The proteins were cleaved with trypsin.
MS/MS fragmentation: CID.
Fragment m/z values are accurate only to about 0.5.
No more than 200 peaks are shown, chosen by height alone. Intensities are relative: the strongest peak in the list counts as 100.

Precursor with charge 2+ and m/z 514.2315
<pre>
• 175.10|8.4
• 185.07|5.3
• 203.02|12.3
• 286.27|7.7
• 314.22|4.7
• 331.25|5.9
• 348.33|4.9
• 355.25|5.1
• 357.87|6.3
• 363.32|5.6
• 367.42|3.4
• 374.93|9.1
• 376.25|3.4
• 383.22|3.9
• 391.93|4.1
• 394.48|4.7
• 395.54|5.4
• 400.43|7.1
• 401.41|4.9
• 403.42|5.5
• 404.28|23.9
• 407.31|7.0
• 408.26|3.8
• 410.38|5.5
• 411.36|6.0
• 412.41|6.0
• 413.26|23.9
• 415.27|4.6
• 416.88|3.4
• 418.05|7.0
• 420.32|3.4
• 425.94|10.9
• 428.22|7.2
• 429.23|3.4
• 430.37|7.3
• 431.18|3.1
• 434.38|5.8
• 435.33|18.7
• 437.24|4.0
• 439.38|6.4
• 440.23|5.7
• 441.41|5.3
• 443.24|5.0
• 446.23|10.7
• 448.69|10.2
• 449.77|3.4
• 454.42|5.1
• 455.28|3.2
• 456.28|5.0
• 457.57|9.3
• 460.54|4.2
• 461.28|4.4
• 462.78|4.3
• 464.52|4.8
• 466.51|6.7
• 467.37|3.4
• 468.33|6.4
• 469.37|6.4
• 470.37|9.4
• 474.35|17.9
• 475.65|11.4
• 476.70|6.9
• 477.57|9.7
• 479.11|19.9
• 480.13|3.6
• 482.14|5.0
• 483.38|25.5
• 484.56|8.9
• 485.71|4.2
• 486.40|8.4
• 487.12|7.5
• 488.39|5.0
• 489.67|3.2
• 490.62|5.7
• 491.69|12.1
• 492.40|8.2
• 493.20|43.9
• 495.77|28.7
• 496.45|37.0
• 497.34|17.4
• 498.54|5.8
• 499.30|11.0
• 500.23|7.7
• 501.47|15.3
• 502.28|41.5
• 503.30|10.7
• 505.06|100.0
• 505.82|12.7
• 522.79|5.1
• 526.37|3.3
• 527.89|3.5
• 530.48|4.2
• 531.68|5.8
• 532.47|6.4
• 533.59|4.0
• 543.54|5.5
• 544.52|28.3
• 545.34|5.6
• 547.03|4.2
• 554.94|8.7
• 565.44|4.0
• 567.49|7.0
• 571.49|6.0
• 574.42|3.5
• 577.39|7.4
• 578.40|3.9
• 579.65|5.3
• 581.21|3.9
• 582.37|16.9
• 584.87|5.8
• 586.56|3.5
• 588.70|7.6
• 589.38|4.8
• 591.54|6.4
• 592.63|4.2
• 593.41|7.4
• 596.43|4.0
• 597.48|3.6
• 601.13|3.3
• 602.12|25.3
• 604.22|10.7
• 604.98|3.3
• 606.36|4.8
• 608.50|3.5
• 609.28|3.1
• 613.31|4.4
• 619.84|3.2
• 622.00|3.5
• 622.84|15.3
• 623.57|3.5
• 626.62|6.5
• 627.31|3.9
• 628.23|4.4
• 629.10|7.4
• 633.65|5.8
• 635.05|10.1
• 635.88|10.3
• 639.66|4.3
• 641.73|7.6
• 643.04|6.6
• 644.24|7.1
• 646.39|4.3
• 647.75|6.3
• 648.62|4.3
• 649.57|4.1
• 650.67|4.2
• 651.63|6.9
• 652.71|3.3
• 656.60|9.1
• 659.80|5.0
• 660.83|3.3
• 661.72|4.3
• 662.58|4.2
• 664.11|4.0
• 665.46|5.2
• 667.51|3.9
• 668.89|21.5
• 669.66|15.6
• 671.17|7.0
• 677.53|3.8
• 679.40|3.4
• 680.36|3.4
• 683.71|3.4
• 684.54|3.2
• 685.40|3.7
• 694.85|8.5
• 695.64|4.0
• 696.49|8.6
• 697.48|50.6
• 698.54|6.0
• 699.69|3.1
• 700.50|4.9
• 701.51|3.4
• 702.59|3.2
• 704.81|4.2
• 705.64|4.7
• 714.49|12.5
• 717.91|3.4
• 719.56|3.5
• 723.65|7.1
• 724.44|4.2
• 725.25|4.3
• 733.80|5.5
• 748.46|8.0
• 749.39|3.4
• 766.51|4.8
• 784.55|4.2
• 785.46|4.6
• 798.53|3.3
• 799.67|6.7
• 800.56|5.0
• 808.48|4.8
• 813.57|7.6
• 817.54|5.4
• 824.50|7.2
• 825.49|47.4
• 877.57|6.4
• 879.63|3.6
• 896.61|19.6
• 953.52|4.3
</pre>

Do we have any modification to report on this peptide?
Yes, as follows: a heavy SILAC label on R8.

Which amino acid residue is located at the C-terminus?
Arginine, symbol R.

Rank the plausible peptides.
MAQDFSYR[Label:13C(6)15N(4)]
Confidence: very high, 98%

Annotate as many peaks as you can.
505.06 = precursor-H2O++, 697.48 = y5, 825.49 = y6, 413.26 = y6++, 896.61 = y7, 435.33 = y3, 582.37 = y4, 446.23 = b4, 175.10 = a2, 593.41 = b5, 428.22 = b4-H2O, 698.54 = y5 isotope, 348.33 = y2, 314.22 = b3-NH3

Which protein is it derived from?
DNA gyrase subunit A (gyrA, P20831), residues 93 to 100 (other genes whose proteins hold it: 6).

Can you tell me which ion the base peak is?
m/z 505.06 is identified as precursor-H2O++, representing the whole peptide after loss of water.